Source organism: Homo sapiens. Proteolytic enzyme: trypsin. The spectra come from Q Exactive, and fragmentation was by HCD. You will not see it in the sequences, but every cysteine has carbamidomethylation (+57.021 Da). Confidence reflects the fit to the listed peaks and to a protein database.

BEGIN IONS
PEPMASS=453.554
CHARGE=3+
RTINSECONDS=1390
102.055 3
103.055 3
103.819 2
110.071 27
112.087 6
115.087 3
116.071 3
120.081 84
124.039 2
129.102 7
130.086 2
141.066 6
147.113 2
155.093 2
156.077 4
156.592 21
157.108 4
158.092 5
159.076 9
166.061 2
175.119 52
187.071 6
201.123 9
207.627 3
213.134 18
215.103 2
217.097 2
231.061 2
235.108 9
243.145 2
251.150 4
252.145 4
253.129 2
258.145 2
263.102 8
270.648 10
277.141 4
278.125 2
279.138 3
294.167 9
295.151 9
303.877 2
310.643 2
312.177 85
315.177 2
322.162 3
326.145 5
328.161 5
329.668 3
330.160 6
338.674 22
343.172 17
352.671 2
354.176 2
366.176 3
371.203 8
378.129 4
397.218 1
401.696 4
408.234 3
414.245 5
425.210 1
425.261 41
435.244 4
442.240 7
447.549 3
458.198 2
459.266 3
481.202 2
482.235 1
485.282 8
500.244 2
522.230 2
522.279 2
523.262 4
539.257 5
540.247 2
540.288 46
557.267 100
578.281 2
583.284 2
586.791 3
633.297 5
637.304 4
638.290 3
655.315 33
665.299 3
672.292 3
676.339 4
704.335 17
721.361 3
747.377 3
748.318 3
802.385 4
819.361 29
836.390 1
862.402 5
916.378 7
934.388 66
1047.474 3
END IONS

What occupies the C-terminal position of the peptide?
The residue is arginine (R).

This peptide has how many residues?
Peptide length = 11 residues.

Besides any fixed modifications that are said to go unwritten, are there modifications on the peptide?
No modifications to list.

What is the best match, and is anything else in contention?
1. GERVDFDDIHR	very high

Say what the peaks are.
102.055 [immonium E], 110.071 [immonium H], 112.087 [immonium R-17], 120.081 [immonium F], 156.592 [y(2)^2], 157.108 [y(1)-18], 158.092 [y(1)-17], 159.076 [a(2)], 175.119 [y(1)], 187.071 [b(2)], 213.134 [y(3)^2], 215.103 [int. VD], 231.061 [int. DD], 235.108 [int. DF-28], 251.150 [int. IH], 263.102 [int. DF], 270.648 [y(4)^2], 279.138 [b(5)^2], 294.167 [y(2)-18], 295.151 [y(2)-17], 312.177 [y(2)], 315.177 [a(3)], 326.145 [b(3)-17], 328.161 [y(5)^2], 343.172 [b(3)], 352.671 [b(6)^2], 366.176 [int. DIH], 371.203 [int. RVD], 378.129 [int. DFD], 401.696 [y(6)^2], 408.234 [y(3)-17], 414.245 [a(4)], 425.210 [b(4)-17], 425.261 [y(3)], 442.240 [b(4)], 447.549 [prec-18^3], 481.202 [int. DDIH], 500.244 [int. ERVD], 522.279 [y(4)-18], 523.262 [y(4)-17], 539.257 [b(5)-18], 540.288 [y(4)], 557.267 [b(5)], 578.281 [y(9)-17^2], 586.791 [y(9)^2], 637.304 [y(5)-18], 638.290 [y(5)-17], 655.315 [y(5)], 676.339 [a(6)], 704.335 [b(6)], 802.385 [y(6)], 819.361 [b(7)], 916.378 [b(8)-18], 934.388 [b(8)], 1047.474 [b(9)]

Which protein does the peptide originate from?
Troponin T, slow skeletal muscle (TNNT1, P13805), residues 58 to 68; it is shared, with other genes numbering 1.

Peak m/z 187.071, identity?
The peak at m/z 187.071 is assigned to b(2), which represents the first 2 residues (GE), charge 1+.

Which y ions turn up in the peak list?
y1, y2, y3, y4, y5, y6 and y9.